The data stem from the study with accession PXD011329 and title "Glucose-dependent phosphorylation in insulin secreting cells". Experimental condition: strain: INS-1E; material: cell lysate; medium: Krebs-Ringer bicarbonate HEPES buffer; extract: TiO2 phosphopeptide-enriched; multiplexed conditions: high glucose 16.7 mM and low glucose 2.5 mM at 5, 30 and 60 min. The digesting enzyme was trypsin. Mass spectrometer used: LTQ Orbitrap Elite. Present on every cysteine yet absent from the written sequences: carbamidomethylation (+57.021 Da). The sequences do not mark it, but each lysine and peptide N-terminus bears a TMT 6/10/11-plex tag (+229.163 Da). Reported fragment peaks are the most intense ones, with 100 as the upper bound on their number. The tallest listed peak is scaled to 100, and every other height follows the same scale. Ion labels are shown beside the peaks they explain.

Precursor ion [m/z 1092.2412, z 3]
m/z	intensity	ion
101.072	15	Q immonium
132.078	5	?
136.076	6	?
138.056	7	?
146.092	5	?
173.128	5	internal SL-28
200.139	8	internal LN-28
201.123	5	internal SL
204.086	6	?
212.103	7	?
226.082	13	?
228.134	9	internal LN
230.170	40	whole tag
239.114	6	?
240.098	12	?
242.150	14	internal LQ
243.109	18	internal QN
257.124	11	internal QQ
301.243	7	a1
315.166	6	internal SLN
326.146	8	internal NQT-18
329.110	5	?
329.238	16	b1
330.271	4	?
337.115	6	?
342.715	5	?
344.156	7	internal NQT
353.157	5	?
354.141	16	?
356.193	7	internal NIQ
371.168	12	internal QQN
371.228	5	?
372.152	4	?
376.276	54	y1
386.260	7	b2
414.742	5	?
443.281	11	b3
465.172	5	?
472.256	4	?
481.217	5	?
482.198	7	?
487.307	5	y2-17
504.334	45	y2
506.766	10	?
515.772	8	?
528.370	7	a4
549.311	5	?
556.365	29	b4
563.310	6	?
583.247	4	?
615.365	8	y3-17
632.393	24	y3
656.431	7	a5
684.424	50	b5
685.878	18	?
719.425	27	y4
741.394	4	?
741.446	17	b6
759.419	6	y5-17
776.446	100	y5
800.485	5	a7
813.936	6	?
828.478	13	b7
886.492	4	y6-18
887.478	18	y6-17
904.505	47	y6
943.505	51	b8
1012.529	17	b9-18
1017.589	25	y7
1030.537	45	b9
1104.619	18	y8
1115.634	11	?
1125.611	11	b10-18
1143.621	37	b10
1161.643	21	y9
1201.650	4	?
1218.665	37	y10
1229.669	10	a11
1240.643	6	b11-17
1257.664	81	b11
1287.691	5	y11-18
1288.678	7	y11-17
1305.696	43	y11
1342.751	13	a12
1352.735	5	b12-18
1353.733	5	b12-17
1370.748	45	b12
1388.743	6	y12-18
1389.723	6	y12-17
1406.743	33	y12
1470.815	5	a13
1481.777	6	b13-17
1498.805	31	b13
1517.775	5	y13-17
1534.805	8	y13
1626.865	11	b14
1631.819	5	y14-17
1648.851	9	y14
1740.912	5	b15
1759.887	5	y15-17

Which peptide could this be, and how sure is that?
VGGLQGSDSLNIQQNQTSGGSLQGSQQK [99%]

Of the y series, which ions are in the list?
y1, y2, y3, y4, y5, y6, y7, y8, y9, y10, y11, y12, y13 and y14.

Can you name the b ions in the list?
b1, b2, b3, b4, b5, b6, b7, b8, b9, b10, b11, b12, b13, b14 and b15.

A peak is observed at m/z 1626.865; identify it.
m/z 1626.865 corresponds to b14, i.e. the first 14 residues (VGGLQGSDSLNIQQ), charge 1+.

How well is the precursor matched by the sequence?
Expected m/z 1092.2391; deviation +1.9 ppm.